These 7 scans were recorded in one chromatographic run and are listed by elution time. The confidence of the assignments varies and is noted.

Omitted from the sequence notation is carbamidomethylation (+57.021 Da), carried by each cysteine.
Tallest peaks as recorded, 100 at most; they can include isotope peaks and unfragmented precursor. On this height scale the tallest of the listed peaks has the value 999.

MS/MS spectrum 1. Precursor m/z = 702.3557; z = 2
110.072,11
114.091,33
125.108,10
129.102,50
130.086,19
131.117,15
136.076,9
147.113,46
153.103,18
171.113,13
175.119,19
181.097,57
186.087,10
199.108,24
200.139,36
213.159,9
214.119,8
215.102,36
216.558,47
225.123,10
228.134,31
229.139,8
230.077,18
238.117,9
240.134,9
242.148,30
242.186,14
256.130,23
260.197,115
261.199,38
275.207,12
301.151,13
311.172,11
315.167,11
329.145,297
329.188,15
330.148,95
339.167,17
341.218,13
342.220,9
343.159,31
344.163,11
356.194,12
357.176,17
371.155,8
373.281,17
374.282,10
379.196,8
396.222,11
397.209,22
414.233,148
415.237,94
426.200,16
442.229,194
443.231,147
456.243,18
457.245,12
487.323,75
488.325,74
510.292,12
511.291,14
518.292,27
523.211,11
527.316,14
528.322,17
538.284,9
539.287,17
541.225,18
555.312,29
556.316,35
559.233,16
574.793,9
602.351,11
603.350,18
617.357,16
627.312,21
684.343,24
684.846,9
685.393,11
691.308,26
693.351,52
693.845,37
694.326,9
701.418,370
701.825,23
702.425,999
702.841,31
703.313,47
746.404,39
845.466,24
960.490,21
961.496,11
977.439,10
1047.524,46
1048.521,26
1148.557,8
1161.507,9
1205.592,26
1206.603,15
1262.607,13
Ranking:
- (ac)-VGGTSDVEVNEKK - 0.85
Elemental formula: C58H98N16O24; Stretches of unproven order: N10-E11
Fragment assignments:
mz,ion
114.09,a1
129.10,y1-H2O
130.09,y1-NH3
147.11,y1
171.11,a2
181.10,b2-H2O
199.11,b2
228.13,a3
229.14,a3 M+1
238.12,b3-H2O
256.13,b3
275.21,y2
339.17,b4-H2O
343.16,internal EVN
344.16,internal EVN M+1
357.18,b4
414.23,y7-H2O²⁺
426.20,b5-H2O
442.23,internal VEVN
518.29,y4
541.23,b6-H2O
559.23,b6
574.79,y10²⁺
617.36,y5
693.35,precursor-H2O²⁺
746.40,y6
845.47,y7
960.49,y8
961.50,y8 M+1
1047.52,y9
1048.52,y9 M+1
1148.56,y10
1205.59,y11
1206.60,y11 M+1
1262.61,y12

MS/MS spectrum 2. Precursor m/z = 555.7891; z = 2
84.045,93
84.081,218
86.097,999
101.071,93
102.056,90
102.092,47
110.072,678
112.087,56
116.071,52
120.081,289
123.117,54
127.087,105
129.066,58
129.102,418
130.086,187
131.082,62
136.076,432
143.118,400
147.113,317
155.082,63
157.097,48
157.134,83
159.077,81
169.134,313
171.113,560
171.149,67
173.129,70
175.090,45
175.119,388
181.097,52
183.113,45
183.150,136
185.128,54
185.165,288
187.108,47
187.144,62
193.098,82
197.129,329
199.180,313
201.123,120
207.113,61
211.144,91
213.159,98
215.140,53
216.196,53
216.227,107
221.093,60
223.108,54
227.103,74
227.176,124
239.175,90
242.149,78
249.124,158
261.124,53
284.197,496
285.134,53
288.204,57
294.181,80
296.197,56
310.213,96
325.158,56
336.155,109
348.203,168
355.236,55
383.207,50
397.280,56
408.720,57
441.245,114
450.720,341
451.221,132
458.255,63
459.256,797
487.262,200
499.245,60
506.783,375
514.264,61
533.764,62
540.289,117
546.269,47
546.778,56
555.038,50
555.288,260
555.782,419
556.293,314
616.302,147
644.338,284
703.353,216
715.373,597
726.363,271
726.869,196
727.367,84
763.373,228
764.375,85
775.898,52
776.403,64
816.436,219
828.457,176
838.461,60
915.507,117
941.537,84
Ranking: none found

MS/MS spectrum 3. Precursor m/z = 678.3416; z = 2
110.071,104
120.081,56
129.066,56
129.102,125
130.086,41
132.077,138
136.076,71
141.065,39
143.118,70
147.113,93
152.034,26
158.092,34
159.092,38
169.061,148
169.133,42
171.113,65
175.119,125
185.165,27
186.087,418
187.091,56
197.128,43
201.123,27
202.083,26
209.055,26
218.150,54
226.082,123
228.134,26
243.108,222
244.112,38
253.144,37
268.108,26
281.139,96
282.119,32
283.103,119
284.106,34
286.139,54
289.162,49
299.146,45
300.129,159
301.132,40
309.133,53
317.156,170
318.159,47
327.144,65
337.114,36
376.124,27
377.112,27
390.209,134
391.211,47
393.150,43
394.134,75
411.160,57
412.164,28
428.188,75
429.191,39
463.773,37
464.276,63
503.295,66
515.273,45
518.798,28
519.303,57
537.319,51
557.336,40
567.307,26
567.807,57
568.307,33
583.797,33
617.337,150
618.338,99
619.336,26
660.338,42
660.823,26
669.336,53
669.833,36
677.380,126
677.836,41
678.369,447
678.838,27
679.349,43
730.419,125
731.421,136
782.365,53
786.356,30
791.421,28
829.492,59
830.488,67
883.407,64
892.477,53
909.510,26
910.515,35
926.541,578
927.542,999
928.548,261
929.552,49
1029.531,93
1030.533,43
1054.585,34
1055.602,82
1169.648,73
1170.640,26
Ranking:
- (ac)-FHHTFSPEIAK - 0.35
Fragment assignments:
mz,ion
110.07,immonium H
120.08,immonium F
129.10,y1-H2O
130.09,y1-NH3
147.11,y1
201.12,y2-NH3
218.15,y2
299.15,a2
309.13,b2-H2O
327.14,b2
515.27,y9²⁺
557.34,y5
583.80,y10²⁺
669.34,precursor-H2O²⁺
669.83,precursor-H2O²⁺ M+1
791.42,y7
892.48,y8
1029.53,y9
1030.53,y9 M+1

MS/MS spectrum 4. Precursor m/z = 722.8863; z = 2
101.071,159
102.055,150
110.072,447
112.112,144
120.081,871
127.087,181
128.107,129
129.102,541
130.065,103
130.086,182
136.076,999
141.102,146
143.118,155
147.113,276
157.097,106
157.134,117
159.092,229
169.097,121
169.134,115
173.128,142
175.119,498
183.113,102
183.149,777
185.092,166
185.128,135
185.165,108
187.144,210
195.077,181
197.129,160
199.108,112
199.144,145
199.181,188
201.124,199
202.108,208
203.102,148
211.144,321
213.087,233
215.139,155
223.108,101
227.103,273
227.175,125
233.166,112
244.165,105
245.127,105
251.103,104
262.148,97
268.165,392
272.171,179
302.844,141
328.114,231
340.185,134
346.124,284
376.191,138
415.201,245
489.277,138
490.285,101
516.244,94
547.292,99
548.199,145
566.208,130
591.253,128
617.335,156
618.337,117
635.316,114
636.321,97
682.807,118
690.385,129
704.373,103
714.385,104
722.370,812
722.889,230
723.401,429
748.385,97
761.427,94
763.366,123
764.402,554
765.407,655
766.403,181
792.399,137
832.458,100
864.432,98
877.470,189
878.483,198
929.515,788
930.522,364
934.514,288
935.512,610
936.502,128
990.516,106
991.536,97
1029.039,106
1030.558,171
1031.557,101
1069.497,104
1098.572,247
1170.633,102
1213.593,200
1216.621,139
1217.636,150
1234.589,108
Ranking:
- (+26)-ALGM(ox)TPAAFSALPR - 0.85
Stretches of unproven order: A1-L2, F9-L12
Fragment assignments:
mz,ion
120.08,immonium F
175.12,y1
183.15,a2
211.14,b2
268.17,b3
272.17,y2
415.20,b4
516.24,b5
690.39,y6
761.43,y7
832.46,y8
929.52,y9
930.52,y9 M+1
1030.56,y10
1031.56,y10 M+1
1216.62,y12-H2O

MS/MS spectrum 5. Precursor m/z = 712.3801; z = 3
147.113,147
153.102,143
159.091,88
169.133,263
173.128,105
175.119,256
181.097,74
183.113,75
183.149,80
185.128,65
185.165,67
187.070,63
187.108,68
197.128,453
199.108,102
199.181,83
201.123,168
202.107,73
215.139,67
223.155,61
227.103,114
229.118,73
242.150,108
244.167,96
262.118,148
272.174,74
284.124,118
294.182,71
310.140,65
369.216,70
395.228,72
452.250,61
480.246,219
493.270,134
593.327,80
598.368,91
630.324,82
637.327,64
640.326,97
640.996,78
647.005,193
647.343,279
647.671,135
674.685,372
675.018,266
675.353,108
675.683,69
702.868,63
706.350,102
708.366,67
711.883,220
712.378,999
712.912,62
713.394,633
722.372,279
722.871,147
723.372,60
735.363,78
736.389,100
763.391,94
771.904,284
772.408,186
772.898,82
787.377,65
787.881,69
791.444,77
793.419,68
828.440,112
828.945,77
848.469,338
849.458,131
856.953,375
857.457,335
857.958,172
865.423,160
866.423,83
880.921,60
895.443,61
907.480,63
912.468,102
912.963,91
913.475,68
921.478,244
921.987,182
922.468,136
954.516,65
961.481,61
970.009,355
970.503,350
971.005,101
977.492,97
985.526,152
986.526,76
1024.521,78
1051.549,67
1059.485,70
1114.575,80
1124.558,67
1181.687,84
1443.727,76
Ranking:
- (+26)-IGPEGLVTEVEHGGFLGNRK - 0.90
Stretches of unproven order: I1-G2, T8-V10, G14-R19
Fragment assignments:
mz,ion
147.11,y1
169.13,a2
197.13,b2
262.12,internal GGF
284.12,internal GPE
294.18,b3
452.25,a5
480.25,b5
493.27,y9²⁺
593.33,b6
647.01,y18³⁺
647.34,y18³⁺ M+1
712.38,precursor³⁺
722.37,y13²⁺
722.87,y13²⁺ M+1
723.37,y13²⁺ M+2
763.39,y14-NH3²⁺
771.90,y14²⁺
772.41,y14²⁺ M+1
791.44,y7
828.44,y15²⁺
828.95,y15²⁺ M+1
848.47,y8
856.95,y16²⁺
857.46,y16²⁺ M+1
857.96,y16²⁺ M+2
912.47,y17-H2O²⁺
912.96,y17-H2O²⁺ M+1
921.48,y17²⁺
921.99,y17²⁺ M+1
961.48,y18-NH3²⁺
970.01,y18²⁺
970.50,y18²⁺ M+1
971.01,y18²⁺ M+2
985.53,y9
986.53,y9 M+1
1114.58,y10
1443.73,y13

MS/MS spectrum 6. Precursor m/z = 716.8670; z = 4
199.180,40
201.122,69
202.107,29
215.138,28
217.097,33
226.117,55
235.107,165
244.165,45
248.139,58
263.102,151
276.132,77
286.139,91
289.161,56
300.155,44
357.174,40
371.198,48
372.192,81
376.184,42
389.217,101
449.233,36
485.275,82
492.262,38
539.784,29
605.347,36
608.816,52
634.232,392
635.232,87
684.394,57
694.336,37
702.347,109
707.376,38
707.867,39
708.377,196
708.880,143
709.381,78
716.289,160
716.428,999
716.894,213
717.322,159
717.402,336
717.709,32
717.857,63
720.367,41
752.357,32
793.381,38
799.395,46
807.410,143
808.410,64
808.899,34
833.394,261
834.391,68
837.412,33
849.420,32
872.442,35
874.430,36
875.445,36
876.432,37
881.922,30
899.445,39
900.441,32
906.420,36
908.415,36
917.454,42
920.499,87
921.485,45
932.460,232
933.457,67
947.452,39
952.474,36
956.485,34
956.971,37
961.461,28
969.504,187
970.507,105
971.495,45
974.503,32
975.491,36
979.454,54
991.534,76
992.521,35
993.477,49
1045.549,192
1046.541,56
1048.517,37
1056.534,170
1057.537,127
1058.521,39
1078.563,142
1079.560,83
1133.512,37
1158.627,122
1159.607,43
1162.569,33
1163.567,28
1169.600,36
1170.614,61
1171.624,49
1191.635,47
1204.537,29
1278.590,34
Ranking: none found

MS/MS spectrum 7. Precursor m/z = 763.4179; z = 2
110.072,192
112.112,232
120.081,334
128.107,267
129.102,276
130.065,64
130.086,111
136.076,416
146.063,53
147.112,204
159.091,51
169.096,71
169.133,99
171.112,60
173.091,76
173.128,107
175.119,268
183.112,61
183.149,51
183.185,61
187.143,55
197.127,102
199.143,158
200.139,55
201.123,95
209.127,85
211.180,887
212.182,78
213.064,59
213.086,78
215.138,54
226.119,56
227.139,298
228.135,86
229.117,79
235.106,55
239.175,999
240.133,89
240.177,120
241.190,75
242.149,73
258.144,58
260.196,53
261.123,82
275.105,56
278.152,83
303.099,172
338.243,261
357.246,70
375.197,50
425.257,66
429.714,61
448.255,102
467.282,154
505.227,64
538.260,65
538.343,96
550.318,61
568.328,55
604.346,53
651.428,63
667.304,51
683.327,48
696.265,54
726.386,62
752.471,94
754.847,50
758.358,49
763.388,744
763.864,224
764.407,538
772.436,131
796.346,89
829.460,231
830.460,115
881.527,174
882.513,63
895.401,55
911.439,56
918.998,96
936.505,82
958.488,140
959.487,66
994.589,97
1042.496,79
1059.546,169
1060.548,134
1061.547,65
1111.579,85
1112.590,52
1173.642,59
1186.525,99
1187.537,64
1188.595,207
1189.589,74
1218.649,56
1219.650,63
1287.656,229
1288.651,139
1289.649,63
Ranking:
- (+26)-VLVETEGPAGVAVMK - 0.85
Stretches of unproven order: V1-L2, P8-A9, G10-V11, A12-V13
Fragment assignments:
mz,ion
129.10,y1-H2O
130.09,y1-NH3
147.11,y1
211.18,a2
212.18,a2 M+1
226.12,internal GPA
228.14,internal AGV
239.18,b2
240.18,b2 M+1
261.12,y2-NH3
278.15,y2
338.24,b3
448.26,y4
467.28,b4
550.32,b5-H2O
568.33,b5
604.35,y6
772.44,y8
829.46,y9
830.46,y9 M+1
958.49,y10
959.49,y10 M+1
1059.55,y11
1060.55,y11 M+1
1061.55,y11 M+2
1188.60,y12
1189.59,y12 M+1
1287.66,y13
1288.65,y13 M+1
1289.65,y13 M+2

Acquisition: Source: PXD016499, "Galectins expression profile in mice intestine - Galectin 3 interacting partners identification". Material from Mus musculus was analysed. Experimental condition: strain: C57BL/6; material: jejunum enterocytes. The protein sample was treated with trypsin for digestion. The experiment used HCD for fragmentation.